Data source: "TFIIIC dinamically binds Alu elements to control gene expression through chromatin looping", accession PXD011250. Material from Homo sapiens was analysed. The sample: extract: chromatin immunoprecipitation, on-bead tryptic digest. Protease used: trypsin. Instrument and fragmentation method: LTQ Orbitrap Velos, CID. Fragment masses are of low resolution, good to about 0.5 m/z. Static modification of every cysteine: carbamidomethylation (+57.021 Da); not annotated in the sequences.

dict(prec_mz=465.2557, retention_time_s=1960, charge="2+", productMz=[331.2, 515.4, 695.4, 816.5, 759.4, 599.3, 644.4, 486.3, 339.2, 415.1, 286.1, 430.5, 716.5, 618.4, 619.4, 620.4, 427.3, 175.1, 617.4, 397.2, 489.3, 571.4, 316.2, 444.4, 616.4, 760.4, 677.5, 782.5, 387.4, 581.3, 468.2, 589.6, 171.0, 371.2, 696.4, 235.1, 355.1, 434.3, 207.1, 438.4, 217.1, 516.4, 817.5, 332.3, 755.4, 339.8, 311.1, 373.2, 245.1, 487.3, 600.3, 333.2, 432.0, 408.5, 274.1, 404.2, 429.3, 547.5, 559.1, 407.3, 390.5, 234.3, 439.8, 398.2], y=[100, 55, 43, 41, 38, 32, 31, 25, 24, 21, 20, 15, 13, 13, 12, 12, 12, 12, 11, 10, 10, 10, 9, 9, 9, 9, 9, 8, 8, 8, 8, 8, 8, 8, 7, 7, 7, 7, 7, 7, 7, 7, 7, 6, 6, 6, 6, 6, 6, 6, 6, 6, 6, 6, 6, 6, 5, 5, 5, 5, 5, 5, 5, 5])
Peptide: LGDEAIGVR (99%)
Modifications: none
Formula: C39H68N12O14
Calculated mass: 928.4978 Da
Precursor mass error: -1.0 ppm
Protein's organism: Homo sapiens
Fragment annotation:
- y(1), 175.1
- y(2), 274.1
- y(3), 331.2
- y(4), 444.4
- y(5), 515.4
- y(6), 644.4
- y(7), 759.4
- y(8), 816.5
- b(2), 171.0
- b(3), 286.1
- b(4), 415.1
- b(5), 486.3
- b(6), 599.3
- b(8), 755.4
- b(4)-H2O, 397.2
- b(5)-H2O, 468.2
- b(6)-H2O, 581.3
- b(5) iso1, 487.3
- y(5) iso1, 516.4
- b(6) iso1, 600.3
- y(7) iso1, 760.4
- y(8) iso1, 817.5